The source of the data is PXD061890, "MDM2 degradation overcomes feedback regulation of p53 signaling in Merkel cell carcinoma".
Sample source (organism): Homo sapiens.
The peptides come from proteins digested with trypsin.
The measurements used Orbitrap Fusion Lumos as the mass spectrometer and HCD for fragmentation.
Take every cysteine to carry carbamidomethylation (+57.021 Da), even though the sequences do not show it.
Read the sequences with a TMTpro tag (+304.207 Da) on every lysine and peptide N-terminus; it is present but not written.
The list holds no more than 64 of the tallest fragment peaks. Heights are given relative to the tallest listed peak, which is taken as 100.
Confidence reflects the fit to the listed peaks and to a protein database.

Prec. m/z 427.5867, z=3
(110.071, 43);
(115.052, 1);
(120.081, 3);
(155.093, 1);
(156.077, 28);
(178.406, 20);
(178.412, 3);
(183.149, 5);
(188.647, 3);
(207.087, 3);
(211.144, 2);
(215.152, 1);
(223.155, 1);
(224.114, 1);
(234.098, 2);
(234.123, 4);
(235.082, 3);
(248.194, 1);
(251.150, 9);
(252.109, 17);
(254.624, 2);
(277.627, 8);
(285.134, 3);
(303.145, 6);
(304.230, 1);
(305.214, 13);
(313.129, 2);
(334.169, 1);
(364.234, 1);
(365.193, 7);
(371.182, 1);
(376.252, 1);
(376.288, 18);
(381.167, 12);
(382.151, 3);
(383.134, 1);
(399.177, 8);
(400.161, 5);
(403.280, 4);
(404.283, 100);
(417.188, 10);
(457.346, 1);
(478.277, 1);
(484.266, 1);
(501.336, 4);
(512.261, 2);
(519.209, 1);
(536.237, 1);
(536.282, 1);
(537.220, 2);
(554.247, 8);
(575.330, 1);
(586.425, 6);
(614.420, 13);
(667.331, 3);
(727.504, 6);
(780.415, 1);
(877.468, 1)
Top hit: VPLLHNFH, near certain
Modified residues: only the fixed ones
Formula: C55[13C]7H94N14[15N]2O13
Precursor mass error: +1.6 ppm
Matched intensity: 82%
Protein: Squalene synthase (FDFT1, P37268)
Precursor neutral mass: 1279.738 Da
Cleavage: one end was not made by the enzyme
Fragment annotation: b1 (404.283) | imm(H) (110.071) | y1 (156.077) | a1 (376.288) | int. HN (252.109) | b3 (614.420) | intact tag (305.214) | y3 (417.188) | int. LH (251.150) | y4 (554.247) | y4^2+ (277.627) | y3-H2O (399.177) | int. LHN (365.193) | y2 (303.145) | a3 (586.425) | b4 (727.504) | int. PL-CO (183.149) | y3-NH3 (400.161) | b2 (501.336) | y5 (667.331) | y2-H2O (285.134) | imm(F) (120.081) | y4-NH3 (537.220) | int. LHNF (512.261) | int. PL (211.144) | int. LLH (364.234) | int. PLLHN (575.330) | int. LLHN (478.277) | int. LH-CO (223.155) | y7 (877.468) | y6 (780.415) | y5^2+ (334.169) | y4-H2O (536.237) | int. HN-CO (224.114)